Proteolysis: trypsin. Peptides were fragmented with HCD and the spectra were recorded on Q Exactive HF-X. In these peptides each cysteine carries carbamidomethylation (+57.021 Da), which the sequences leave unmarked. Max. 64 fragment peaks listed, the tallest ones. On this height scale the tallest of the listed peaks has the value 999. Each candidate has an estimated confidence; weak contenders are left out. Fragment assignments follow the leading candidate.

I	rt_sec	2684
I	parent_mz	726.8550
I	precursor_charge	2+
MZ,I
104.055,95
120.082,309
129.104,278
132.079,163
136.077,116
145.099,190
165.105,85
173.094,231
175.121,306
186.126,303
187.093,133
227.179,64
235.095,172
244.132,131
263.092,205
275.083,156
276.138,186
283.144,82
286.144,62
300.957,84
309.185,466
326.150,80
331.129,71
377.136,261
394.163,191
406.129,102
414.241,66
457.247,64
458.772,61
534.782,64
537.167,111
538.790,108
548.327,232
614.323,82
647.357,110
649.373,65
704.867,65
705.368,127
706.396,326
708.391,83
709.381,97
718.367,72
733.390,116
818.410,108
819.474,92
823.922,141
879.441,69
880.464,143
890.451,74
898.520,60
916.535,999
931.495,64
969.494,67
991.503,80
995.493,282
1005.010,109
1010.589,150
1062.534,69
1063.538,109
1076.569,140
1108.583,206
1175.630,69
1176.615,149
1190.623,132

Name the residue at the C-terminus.
Residue: arginine (R).

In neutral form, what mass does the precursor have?
1451.695 Da, the result of (m/z minus 1.00728) times 2.

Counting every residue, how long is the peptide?
Peptide length = 12 residues.

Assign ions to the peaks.
- y(1) +R, 175.121
- y(4) +PIY, 548.327
- y(5) +T, 649.373
- y(6) +G, 706.396
- y(7) +I, 819.474
- y(8) +P, 916.535
- y(8)++, 458.772
- y(9) +C, 1076.569
- y(9)++, 538.790
- y(10) +N, 1190.623
- b(2) +MM, 263.092
- b(3) +N, 377.136
- b(4) +C, 537.167
- y(8)-H2O, 898.520
- a(2), 235.095
- int(MNC), 406.129
- immonium M, 104.055
- immonium Y, 136.077

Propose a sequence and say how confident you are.
1. MMNCPIGTPIYR	confident, 99%

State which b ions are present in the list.
b2, b3 and b4.

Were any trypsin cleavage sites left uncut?
No, none.